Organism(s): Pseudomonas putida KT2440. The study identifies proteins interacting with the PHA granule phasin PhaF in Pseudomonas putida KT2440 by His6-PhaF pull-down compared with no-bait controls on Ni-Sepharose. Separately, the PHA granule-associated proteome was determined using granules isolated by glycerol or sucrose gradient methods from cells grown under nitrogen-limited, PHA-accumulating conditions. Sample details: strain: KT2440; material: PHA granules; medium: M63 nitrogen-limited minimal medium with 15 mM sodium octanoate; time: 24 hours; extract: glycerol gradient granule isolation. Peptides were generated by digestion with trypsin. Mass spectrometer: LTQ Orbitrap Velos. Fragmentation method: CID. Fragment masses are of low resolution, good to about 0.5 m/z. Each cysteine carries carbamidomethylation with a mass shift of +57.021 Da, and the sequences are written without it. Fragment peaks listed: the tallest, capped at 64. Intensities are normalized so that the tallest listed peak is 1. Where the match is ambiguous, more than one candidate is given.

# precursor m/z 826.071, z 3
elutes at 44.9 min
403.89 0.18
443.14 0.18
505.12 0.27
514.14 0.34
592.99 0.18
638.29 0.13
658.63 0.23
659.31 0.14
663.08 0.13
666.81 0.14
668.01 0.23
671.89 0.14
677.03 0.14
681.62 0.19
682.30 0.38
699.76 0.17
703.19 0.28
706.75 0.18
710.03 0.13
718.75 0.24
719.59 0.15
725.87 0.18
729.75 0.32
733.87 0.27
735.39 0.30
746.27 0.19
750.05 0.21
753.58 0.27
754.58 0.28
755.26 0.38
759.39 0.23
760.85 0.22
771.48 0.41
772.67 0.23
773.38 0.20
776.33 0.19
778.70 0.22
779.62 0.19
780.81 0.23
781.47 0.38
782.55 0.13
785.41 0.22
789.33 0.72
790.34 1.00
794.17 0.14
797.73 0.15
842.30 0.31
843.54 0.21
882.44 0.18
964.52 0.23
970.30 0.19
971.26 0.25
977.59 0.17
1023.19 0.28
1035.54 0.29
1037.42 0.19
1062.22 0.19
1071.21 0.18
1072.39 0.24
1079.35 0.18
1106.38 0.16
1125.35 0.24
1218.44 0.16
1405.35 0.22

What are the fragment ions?
y4 505.12, b5 514.14, y13^2 677.03, b7 682.30, b15^2 703.19, y6 755.26, b17-H2O^2 773.38, y7 842.30, y9 970.30, b21-H2O^2 977.59

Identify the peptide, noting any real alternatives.
AQGEQPAAGNVTPAITGASSYTTQR
Posterior probability: 0.99
Not ruled out: none close

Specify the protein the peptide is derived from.
Motility protein fimV (fimV, Q88LE1), residues 134 to 158.

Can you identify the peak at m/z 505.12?
m/z 505.12 represents y4, namely the last 4 residues (TTQR), charge 1+.